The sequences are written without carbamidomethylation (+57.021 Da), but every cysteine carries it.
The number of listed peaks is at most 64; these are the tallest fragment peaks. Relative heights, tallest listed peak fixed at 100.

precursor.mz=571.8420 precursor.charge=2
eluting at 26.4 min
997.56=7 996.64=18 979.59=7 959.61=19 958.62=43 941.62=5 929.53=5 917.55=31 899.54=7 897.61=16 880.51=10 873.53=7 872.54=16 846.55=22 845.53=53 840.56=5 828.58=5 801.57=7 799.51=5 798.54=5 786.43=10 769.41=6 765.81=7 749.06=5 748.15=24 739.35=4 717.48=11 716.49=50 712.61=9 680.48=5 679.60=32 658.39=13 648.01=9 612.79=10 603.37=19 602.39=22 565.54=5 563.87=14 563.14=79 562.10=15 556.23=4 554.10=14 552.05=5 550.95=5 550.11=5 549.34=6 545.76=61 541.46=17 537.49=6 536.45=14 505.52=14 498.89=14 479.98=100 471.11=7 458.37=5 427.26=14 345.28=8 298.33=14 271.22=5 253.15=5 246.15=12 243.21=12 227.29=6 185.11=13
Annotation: y2 at 246.15, y3 at 345.28, y4 at 458.37, y6 at 602.39, y7 at 716.49, y8 at 845.53, y9 at 958.62, y9^2+ at 479.98, y10^2+ at 536.45, b2 at 185.11, b3 at 298.33, b4 at 427.26, b5 at 541.46, b8 at 798.54, b9 at 897.61, b10 at 996.64, y8-NH3 at 828.58, y9-NH3 at 941.62, b9-NH3 at 880.51, b10-NH3 at 979.59, precursor-H2O^2+ at 563.14, y7 iso1 at 717.48, y8 iso1 at 846.55, y9 iso1 at 959.61, b10 iso1 at 997.56
ID: ALLENGSLVVK
Match confidence: very strong
Modifications: none
Chemical formula: C51H91N13O16
Theoretical neutral mass: 1141.6707 Da
Precursor mass error: -1.1 ppm
Matched intensity: 56%
Cleavages seen: 9 of 10

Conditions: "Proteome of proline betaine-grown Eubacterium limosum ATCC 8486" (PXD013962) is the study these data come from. The biological source of the sample is Eubacterium limosum. Experimental condition: strain: ATCC 8486; material: cells; medium: defined medium with 50 mM proline betaine; treatment: growth substrate proline betaine. Peptides were produced with trypsin as the protease. MS used: Orbitrap Fusion. Fragments were measured at unit resolution, so match them within 0.5 m/z.